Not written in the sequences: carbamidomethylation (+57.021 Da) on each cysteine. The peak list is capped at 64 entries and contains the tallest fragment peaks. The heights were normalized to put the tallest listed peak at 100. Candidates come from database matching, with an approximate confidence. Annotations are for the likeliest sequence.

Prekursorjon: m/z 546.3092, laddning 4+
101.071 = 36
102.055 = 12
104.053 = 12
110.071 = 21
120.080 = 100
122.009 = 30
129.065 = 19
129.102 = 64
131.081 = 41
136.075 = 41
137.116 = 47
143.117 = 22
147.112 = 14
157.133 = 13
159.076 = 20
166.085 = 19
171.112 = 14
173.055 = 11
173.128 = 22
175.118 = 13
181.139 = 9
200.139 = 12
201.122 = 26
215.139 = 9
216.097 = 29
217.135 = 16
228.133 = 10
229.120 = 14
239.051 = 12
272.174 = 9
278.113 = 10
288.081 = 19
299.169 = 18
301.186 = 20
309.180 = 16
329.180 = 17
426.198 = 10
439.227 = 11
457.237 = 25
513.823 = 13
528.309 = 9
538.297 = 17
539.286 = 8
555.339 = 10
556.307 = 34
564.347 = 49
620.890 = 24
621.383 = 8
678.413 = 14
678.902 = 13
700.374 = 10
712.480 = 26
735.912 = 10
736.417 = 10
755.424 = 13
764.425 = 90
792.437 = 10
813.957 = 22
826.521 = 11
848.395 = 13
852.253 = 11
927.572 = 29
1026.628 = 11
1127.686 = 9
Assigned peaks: 147.112 = y1, 712.480 = y6, 826.521 = y7, 927.572 = y8, 1026.628 = y9, 513.823 = y9²⁺, 1127.686 = y10, 564.347 = y10²⁺, 620.890 = y11²⁺, 735.912 = y13²⁺, 764.425 = y14²⁺, 813.957 = y15²⁺, 159.076 = b2, 216.097 = b3, 329.180 = b4, 457.237 = b5, 556.307 = b6, 129.102 = y1-H2O, 200.139 = y2-H2O, 201.122 = y2-NH3, 555.339 = y10-H2O²⁺, 755.424 = y14-H2O²⁺, 439.227 = b5-H2O, 538.297 = b6-H2O, 539.286 = b6-NH3, 131.081 = a2, 301.186 = a4, 528.309 = a6, 129.065 = int. AG, 143.117 = int. GI-CO, 171.112 = int. GI, 173.055 = int. GD, 215.139 = int. LT, 228.133 = int. QV, 288.081 = int. GDD, 299.169 = int. GIQ, 101.071 = Q immonium, 736.417 = y13²⁺ 13C
Ranked matches:
1) SAGIQVVGDDLTVTNPKRIAK - 0.99
Modifications: none
Formula: C94H164N28O31
Precursor mass error: -1.8 ppm
From protein: Alpha-enolase (ENO1, P06733)
Taxon: Homo sapiens
Measured neutral mass: 2181.208 Da
Residues whose order the peaks leave open: S1-A2, P16-A20

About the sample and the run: The biological source of the sample is Homo sapiens. Recorded for this sample: material: cell lysate; method: SILAC, Q Exactive; silac pair: MCF-10A vs MCF-7. MS/MS fragmentation: HCD.